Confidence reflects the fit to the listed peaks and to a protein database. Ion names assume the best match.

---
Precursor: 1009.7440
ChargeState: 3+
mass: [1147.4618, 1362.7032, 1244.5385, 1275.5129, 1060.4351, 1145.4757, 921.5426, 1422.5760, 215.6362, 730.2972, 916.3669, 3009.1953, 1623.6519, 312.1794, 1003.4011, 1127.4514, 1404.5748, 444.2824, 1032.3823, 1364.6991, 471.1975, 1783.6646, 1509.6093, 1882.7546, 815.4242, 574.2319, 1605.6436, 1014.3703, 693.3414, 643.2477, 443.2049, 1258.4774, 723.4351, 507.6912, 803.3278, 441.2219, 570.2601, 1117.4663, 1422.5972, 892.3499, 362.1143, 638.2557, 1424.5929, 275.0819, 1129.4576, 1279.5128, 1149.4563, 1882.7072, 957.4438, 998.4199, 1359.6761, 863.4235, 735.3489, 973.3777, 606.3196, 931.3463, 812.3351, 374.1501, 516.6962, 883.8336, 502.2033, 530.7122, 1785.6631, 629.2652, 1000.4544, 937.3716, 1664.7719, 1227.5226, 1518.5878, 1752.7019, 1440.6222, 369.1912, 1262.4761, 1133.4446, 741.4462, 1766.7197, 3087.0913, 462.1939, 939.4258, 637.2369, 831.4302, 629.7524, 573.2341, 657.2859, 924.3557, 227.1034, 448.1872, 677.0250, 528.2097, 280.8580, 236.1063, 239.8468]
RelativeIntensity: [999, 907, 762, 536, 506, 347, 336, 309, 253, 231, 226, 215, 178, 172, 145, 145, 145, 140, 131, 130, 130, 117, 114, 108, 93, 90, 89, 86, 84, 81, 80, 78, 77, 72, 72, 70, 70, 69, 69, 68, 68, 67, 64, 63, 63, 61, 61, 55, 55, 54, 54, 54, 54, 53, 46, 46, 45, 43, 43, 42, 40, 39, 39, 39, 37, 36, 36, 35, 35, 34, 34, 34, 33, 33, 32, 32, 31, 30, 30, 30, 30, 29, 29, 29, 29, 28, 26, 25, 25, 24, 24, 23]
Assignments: 312.1794 y2 | 441.2219 y3 | 570.2601 y4 | 730.2972 y5 | 916.3669 y6 | 1003.4011 y7 | 502.2033 y7++ | 1060.4351 y8 | 530.7122 y8++ | 1147.4618 y9 | 574.2319 y9++ | 1275.5129 y10 | 638.2557 y10++ | 1422.5760 y11 | 1509.6093 y12 | 1623.6519 y13 | 812.3351 y13++ | 1783.6646 y14 | 892.3499 y14++ | 1882.7546 y15 | 998.4199 y16++ | 471.1975 b4 | 236.1063 b4++ | 528.2097 b5 | 643.2477 b6 | 931.3463 b8 | 1032.3823 b9 | 516.6962 b9++ | 1145.4757 b10 | 573.2341 b10++ | 1244.5385 b11 | 1404.5748 b12 | 1518.5878 b13 | 1605.6436 b14 | 803.3278 b14++ | 1752.7019 b15 | 1149.4563 b20++ | 1129.4576 y9-H2O | 1258.4774 y10-NH3 | 629.2652 y10-H2O++ | 629.7524 y10-NH3++ | 883.8336 y14-NH3++ | 1014.3703 b9-H2O | 507.6912 b9-H2O++ | 1127.4514 b10-H2O | 1227.5226 b11-NH3 | 443.2049 a4 | 1117.4663 a10 | 275.0819 internal C[Carbamidomethyl]N | 362.1143 internal C[Carbamidomethyl]NS | 374.1501 internal VC[Carbamidomethyl]N
Rank 1: FDAHGDQC[Carbamidomethyl]TIVC[Carbamidomethyl]NSFQSGSWC[Carbamidomethyl]EEHR
Confidence in the match: secure, 99%
Chemical formula: C125H179N39O44S3 | Calculated monoisotopic mass: 3026.2130 Da | Share of listed intensity explained: 67% | Backbone bonds with an ion: 19 of 24 | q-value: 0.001 | From protein: Galectin (lgals2a, Q6TGN5) | Neutral mass: 3026.210 Da | Order taken from the database: F1-H4, Q7-C8, H24-R25

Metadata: organism=Danio rerio. Recorded for this sample: material: regenerating mandible tissue. enzyme=trypsin. The instrument used was Q Exactive HF. Peaks come from MaxQuant's processed lists, in which most multiply charged fragments are given as 1+.